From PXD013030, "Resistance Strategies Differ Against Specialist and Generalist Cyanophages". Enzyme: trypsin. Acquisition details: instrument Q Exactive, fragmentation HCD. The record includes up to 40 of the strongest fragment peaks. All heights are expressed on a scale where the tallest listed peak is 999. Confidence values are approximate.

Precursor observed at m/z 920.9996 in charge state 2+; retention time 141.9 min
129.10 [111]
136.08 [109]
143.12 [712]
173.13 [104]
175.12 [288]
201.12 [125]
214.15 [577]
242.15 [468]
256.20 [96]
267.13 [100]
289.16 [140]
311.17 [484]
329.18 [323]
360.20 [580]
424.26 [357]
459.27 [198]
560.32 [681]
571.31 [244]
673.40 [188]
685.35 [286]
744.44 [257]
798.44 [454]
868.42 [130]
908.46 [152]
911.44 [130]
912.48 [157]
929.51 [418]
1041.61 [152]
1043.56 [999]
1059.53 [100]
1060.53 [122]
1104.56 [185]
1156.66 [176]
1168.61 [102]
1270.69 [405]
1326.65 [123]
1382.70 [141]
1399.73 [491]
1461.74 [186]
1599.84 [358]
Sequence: (+57.02)-LASIENINGQAITVANR
Conf.: 60%
Also possible: something else (40%)
Annotation: 175.12 y1 +R, 289.16 y2 +N, 360.20 y3 +A, 459.27 y4 +V, 560.32 y5 +T, 673.40 y6 +I, 744.44 y7 +A, 929.51 y9 +GQ, 1043.56 y10 +N, 1270.69 y12 +NI, 1399.73 y13 +E, 1599.84 y15 +SI, 242.15 b2 +(+57.02)-LA, 329.18 b3 +S, 571.31 b5 +IE, 685.35 b6 +N, 798.44 b7 +I, 912.48 b8 +N, 1382.70 y13-NH3, 311.17 b3-H2O, 424.26 b4-H2O, 143.12 a1, 214.15 a2, 173.13 int. SI-CO, 201.12 int. SI